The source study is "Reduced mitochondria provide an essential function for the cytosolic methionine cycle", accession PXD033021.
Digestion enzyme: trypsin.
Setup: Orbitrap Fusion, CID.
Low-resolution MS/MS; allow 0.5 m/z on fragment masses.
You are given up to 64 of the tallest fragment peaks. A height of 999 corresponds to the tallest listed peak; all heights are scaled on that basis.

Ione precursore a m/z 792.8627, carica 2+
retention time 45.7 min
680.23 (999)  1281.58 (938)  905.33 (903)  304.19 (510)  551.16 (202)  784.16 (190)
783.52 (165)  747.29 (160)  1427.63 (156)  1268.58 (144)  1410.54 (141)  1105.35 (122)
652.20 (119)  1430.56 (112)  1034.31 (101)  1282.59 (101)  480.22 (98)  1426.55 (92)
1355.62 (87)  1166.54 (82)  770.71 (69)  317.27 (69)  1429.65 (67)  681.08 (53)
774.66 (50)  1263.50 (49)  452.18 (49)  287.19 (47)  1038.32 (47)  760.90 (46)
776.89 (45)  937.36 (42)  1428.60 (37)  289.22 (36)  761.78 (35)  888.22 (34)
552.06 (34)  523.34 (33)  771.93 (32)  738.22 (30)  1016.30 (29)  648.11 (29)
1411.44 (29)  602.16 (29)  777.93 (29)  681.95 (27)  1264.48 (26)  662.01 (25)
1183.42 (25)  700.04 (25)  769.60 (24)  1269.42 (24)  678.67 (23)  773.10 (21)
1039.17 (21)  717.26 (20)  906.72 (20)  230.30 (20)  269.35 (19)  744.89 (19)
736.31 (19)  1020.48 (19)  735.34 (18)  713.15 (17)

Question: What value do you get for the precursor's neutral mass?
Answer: The expression (m/z − 1.00728) × 2 evaluates to 1583.711 Da.

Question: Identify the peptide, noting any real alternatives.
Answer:
- [TMT6plex]-SYAEPC[Carbamidomethyl]TQDER: 0.99

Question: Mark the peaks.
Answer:
y2-NH3 287.19
a1 289.22
y2 304.19
b1 317.27
a2 452.18
b2 480.22
a3 523.34
b3 551.16
b3+i 552.06
y5 648.11
a4 652.20
b4 680.23
b4+i 681.08
precursor-H2O^2 784.16
y7-NH3 888.22
y7 905.33
b6 937.36
y8-H2O 1016.30
b7-H2O 1020.48
y8 1034.31
b7 1038.32
b7+i 1039.17
y9 1105.35
b8 1166.54
b9-H2O 1263.50
y10 1268.58
y10+i 1269.42
b9 1281.58
b9+i 1282.59
b10 1410.54
b10+i 1411.44

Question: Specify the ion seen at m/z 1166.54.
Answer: m/z 1166.54: b8, the first 8 residues (SYAEPCTQ), charge 1+.

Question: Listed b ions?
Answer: b1, b2, b3, b4, b6, b7, b8, b9 and b10.

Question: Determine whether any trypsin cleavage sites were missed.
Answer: Missed sites: 0.